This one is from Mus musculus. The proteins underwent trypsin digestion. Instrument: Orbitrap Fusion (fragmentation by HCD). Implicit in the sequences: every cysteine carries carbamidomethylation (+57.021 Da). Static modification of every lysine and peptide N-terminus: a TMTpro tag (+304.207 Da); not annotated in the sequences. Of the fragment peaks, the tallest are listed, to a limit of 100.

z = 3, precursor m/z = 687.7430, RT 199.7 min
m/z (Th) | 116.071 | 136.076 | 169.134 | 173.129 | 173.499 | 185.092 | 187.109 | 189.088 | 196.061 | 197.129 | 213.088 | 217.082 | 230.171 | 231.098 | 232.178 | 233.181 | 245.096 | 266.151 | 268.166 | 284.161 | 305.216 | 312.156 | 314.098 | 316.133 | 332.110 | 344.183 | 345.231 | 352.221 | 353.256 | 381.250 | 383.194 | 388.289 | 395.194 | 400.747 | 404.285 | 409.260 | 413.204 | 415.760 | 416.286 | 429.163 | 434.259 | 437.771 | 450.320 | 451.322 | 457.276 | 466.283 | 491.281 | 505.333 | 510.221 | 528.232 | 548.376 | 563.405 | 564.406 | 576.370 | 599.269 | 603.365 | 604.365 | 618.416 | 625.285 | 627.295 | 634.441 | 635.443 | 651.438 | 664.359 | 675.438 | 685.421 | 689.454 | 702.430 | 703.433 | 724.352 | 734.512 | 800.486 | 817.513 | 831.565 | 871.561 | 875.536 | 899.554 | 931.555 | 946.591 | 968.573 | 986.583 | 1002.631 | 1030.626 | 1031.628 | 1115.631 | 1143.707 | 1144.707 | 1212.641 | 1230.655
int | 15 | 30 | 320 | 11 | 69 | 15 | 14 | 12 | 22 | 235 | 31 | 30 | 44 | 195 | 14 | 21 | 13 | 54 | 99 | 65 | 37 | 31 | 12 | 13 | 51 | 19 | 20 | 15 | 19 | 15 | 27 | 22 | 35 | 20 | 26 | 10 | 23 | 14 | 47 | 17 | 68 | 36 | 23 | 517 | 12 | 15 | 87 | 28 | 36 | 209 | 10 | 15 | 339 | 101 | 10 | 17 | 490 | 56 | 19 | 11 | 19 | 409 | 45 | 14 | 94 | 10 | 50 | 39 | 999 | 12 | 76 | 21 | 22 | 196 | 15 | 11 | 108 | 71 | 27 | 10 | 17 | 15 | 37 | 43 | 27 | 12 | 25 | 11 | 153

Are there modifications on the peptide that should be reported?
No, none.

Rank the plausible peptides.
EGLVPVSEDPVAIK
Reliability: 0.99

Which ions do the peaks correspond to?
169.134 is int VP-CO, 185.092 is int DP-CO, 187.109 is int VS, 189.088 is int SE-CO, 197.129 is int VP, 213.088 is int DP, 217.082 is int SE, 266.151 is int PVS-H2O, 268.166 is int PVA, 284.161 is int PVS, 305.216 is cleaved tag, 312.156 is int DPV, 314.098 is int SED-H2O, 332.110 is int SED, 381.250 is int PVAI, 383.194 is int DPVA, 413.204 is int PVSE, 416.286 is y5 2+, 429.163 is int SEDP, 434.259 is b1, 451.322 is y1, 491.281 is b2, 528.232 is int PVSED, 564.406 is y2, 576.370 is a3, 604.365 is b3, 618.416 is y3-NH3, 625.285 is int PVSEDP, 635.443 is y3, 675.438 is a4, 685.421 is b4-H2O, 703.433 is b4, 734.512 is y4, 800.486 is b5, 831.565 is y5, 871.561 is a6, 899.554 is b6, 946.591 is y6, 968.573 is b7-H2O, 986.583 is b7, 1115.631 is b8, 1212.641 is b9-H2O, 1230.655 is b9